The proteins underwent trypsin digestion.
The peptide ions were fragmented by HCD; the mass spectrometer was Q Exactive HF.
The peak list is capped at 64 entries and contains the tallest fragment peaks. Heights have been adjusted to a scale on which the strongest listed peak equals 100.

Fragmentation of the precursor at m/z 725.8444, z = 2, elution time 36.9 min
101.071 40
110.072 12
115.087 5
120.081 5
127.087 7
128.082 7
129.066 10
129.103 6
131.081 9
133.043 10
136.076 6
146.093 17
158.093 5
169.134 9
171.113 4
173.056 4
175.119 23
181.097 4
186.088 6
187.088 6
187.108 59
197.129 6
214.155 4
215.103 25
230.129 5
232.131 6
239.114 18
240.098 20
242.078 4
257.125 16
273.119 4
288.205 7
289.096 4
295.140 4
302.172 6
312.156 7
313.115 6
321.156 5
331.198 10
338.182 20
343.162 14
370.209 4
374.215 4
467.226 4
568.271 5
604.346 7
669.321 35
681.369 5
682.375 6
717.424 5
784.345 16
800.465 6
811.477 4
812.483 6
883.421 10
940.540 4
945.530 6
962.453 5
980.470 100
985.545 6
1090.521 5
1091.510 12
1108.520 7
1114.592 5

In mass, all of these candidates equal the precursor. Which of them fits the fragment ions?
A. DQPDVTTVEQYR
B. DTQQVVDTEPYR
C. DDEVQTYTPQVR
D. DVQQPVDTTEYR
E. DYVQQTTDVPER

DVQQPVDTTEYR (D). A count of matched b and y ions gives 2 for A, 2 for B, 1 for C, 11 for D and 1 for E.

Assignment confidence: high
Ions assigned:
imm. Q 101.071
imm. Y 136.076
y1-NH3 158.093
internal-PV-CO 169.134
y1 175.119
a2 187.108
internal-PV 197.129
b2 215.103
internal-QQ 257.125
internal-PVD 312.156
y2-NH3 321.156
y2 338.182
b3 343.162
y3 467.226
b5 568.271
y5 669.321
y6 784.345
b8 883.421
y8-H2O 962.453
y8 980.470
y9-H2O 1090.521
y9-NH3 1091.510
y9 1108.520